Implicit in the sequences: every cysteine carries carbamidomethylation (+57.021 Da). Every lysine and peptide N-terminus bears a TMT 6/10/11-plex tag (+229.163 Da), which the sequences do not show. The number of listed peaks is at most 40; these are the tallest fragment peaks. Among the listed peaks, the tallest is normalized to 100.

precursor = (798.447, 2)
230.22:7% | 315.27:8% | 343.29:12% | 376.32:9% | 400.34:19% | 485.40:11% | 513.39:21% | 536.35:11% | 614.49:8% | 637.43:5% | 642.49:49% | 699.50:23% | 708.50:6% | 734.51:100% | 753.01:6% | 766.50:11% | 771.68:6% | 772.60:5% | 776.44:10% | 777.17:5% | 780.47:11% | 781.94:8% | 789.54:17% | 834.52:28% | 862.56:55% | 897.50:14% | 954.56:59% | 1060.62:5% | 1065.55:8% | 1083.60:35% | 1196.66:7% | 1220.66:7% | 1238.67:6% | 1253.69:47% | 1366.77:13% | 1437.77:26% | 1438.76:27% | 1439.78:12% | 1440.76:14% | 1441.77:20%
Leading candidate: IGIEGYPTCK
Confidence in the match: secure, 99%
Other contenders: none
Modifications: only the fixed ones
Elemental formula: C66[13C]8H120N14[15N]2O20S
Protein: BTB/POZ domain-containing protein KCTD20 (KCTD20, Q7Z5Y7)
Residues: 319-328
Species: Homo sapiens
What each peak is:
376.32	y_1 +K
536.35	y_2 +C
637.43	y_3 +T
734.51	y_4 +P
897.50	y_5 +Y
954.56	y_6 +G
1083.60	y_7 +E
1196.66	y_8 +I
1253.69	y_9 +G
343.29	b_1 +I
400.34	b_2 +G
513.39	b_3 +I
642.49	b_4 +E
699.50	b_5 +G
862.56	b_6 +Y
1060.62	b_8 +PT
1220.66	b_9 +C
1065.55	y_7-H2O
315.27	a_1
485.40	a_3
614.49	a_4
834.52	a_6
789.54	parent-H2O++

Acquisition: Sample species: Homo sapiens. Conditions of this sample: run type: fraction series; strain: Jurkat; material: cells; health: T-cell acute lymphoblastic leukemia cell line; time: 4 hours; tmt channels: vehicle (DMSO) x3, ALV1 1 µM, ALV2 1 µM; fraction: 9. Proteolytic enzyme: trypsin. The peptide ions were fragmented by CID; the mass spectrometer was Orbitrap Fusion Lumos. Fragment tolerance: 0.5 m/z.